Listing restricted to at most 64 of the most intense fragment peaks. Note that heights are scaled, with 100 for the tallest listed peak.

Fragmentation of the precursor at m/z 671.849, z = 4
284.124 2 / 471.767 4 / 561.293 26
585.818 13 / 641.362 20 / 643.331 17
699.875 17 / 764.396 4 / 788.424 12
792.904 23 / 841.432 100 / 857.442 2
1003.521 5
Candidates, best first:
1) KAIQEAFSQPGELDIDRVNAQQAR | 0.90
Modifications: none; Molecular formula: C114H186N36O39; Theoretical neutral mass: 2683.3678 Da; Matched intensity: 100%; From protein: DNA topoisomerase 1 (topA, Q88KZ9); Position in protein: 151-174; Organism: Pseudomonas putida; Neutral mass: 2683.367 Da; Residues whose order the peaks leave open: K1-A6, S8-Q9, I15-D16, R17-R24
Ion assignments: 284.124 is int PGE; 471.767 is y8(2+); 561.293 is y15(3+); 585.818 is y10(2+); 641.362 is b6; 643.331 is y11(2+); 699.875 is y12(2+); 764.396 is y13(2+); 788.424 is b7; 792.904 is y14(2+); 841.432 is y15(2+); 857.442 is b8-H2O; 1003.521 is b9

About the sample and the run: Species: Pseudomonas putida KT2440. Recorded for this sample: strain: PaW85 (KT2440 isogenic); material: whole cells; genotype: wild type; medium: M9 glucose + casamino acids; time: mid-log phase. Cleaved with trypsin. Instrument for these spectra: LTQ Orbitrap XL.